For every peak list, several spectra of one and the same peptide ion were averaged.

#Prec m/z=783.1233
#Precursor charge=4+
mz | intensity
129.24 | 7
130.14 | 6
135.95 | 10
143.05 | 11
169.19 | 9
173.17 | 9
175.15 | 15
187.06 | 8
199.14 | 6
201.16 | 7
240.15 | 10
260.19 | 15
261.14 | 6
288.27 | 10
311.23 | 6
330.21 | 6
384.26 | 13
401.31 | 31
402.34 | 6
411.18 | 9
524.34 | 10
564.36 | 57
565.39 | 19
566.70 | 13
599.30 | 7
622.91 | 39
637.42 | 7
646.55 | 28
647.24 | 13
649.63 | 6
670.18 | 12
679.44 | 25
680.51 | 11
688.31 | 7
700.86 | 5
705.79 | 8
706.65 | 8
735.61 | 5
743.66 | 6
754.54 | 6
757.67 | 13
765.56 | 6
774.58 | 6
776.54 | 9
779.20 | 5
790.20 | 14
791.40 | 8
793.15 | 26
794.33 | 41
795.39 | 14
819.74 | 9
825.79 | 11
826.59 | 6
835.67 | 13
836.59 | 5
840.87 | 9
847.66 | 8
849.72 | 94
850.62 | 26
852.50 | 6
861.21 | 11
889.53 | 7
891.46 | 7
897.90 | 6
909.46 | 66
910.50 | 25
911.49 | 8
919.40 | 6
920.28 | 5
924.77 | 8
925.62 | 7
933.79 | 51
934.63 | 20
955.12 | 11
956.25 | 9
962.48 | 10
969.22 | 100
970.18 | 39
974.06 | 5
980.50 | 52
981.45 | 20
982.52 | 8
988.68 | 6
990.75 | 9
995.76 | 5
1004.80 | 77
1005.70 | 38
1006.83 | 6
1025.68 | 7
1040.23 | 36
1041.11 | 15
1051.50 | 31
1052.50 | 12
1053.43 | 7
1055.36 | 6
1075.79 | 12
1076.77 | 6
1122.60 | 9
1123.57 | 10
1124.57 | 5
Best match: TWGFFHLVNHHHALPAAAAAADDDYPER
Certainty: high
Mods: none; Theoretical neutral mass: 3128.4642 Da; Explained intensity: 60%; Order not shown by the fragments: T1-W2, G3-L7, N9-H12, P15-A16, P26-E27
Peaks accounted for: 175.15 [y1] | 201.16 [y3^2+] | 260.19 [a2] | 288.27 [b2] | 384.26 [y3-NH3] | 401.31 [y3] | 402.34 [y3 isotope] | 564.36 [y4] | 565.39 [y4 isotope] | 622.91 [b16^3+] | 679.44 [y5] | 680.51 [y5 isotope] | 757.67 [b12^2+] | 793.15 [b13^2+] | 794.33 [y6] | 795.39 [y6 isotope] | 849.72 [b14^2+] | 889.53 [b7] | 891.46 [y7-H2O] | 909.46 [y7] | 910.50 [y7 isotope] | 933.79 [b16^2+] | 962.48 [y8-H2O] | 969.22 [b17^2+] | 980.50 [y8] | 981.45 [y8 isotope] | 988.68 [b8] | 1004.80 [b18^2+] | 1040.23 [b19^2+] | 1051.50 [y9] | 1052.50 [y9 isotope] | 1075.79 [b20^2+] | 1122.60 [y10]

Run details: The analysed material came from Zea mays. Fragmentation = HCD. Fragment m/z values are accurate only to about 0.5.